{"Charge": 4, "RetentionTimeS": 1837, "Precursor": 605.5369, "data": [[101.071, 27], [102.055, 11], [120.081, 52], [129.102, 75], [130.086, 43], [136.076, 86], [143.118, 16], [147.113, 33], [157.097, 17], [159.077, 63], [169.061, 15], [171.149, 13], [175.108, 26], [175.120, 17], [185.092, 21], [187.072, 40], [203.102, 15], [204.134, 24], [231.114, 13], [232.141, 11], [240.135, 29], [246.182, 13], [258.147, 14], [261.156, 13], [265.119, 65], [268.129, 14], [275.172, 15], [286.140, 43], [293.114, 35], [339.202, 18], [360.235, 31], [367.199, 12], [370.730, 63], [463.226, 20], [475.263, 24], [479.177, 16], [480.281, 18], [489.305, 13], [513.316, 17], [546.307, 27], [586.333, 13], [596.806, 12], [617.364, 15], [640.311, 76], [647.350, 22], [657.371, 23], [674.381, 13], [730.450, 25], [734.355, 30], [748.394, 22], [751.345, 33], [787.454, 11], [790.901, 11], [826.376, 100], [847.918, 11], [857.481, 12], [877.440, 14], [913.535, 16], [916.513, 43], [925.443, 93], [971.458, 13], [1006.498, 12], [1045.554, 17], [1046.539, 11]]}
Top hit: TTQFSC[Carbamidomethyl]NLGEKFEETTADGRK, 0.99
Chemical formula: C101H159N29O38S
Calculated mass: 2418.1122 Da
Mass error: +2.6 ppm
Share of listed intensity explained: 29%
Bond coverage: 13 of 20
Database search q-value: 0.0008
Source protein: Fatty acid binding protein 5 (FABP5, F6RGN2)
Protein's organism: Equus caballus
Stretches of unproven order: Q3-F4, S5-C6, G9-F12, G19-R20
Fragment matches:
101.071,imm. Q
102.055,imm. E
120.081,imm. F
129.102,y1-H2O
130.086,y1-NH3
147.113,y1
175.108,a2
185.092,b2-H2O
203.102,b2
360.235,y3
475.263,y4
546.307,y5
647.350,y6
734.355,y13 2+
748.394,y7
790.901,y14 2+
847.918,y15 2+
877.440,y8
971.458,y17 2+
1006.498,y9

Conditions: The biological source of the sample is Equus caballus. The sample: material: embryo (conceptus). The sample was digested using trypsin. Recorded with HCD fragmentation (instrument: Q Exactive HF).